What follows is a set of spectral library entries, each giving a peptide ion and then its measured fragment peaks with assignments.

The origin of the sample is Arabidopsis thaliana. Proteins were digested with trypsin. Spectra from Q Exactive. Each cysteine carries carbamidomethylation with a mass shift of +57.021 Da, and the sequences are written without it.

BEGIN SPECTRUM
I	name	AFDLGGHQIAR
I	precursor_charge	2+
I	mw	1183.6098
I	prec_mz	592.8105
m/z Int. assignment
966.513 0.44 y9
851.482 0.21 y8
738.398 0.87 y7
681.376 0.15 y6
624.357 0.10 y5
493.247 0.04
487.299 0.15 y4
483.758 0.02 y9 2+
434.262 0.02
426.246 0.10 y8 2+
380.168 0.02 internal-GGHQ
369.704 0.11 y7 2+
359.236 0.04 y3
357.248 0.03
355.066 0.04
341.191 0.02 y6 2+
334.139 0.48 b3
312.680 0.06 y5 2+
270.169 0.21
263.102 0.19 internal-FD
246.156 0.09 y2
219.112 0.30 b2
215.139 0.04
201.123 0.17
191.118 0.67 a2
175.119 0.27 y1
173.128 0.02
173.092 0.10
147.112 0.10
145.097 0.12
136.076 0.30
133.086 0.07
130.086 0.02
129.102 0.38
120.081 1.00 Imm-F
118.068 0.04
110.072 0.26 Imm-H
102.055 0.02
101.071 0.04 Imm-Q
89.060 0.07
86.097 0.78 Imm-L/I
84.081 0.32
84.045 0.06 Imm-Q-NH3
END SPECTRUM
How sure: 0.99

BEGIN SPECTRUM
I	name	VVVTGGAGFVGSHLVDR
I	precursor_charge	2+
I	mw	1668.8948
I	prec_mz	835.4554
m/z Int. assignment
1472.764 0.28 y15 M+1
1471.757 0.27 y15
1372.692 0.65 y14
1271.653 0.68 y13
1254.579 0.04
1231.155 0.06
1214.617 0.17 y12
1198.581 0.07
1157.600 0.11 y11
1097.549 0.02
1086.566 0.55 y10
1029.530 0.04 y9
920.891 0.08
882.479 0.40 y8
783.407 0.62 y7
738.424 0.07
738.318 0.05
732.012 0.31
726.384 0.14 y6
719.576 0.33
717.756 0.07
702.392 0.02
701.262 0.07
687.361 0.07
686.842 0.09 y14 2+
639.351 0.04 y5
636.828 0.04
542.296 0.04
502.297 0.06 y4
472.749 0.06
298.213 0.08 b3
287.136 0.04 internal-TGGA
201.123 0.07 internal-VT
199.144 1.00 b2
175.119 0.34 y1
173.128 0.04 internal-VT-CO
171.149 0.63 a2
129.102 0.07
120.082 0.06 Imm-F
END SPECTRUM
How sure: 0.99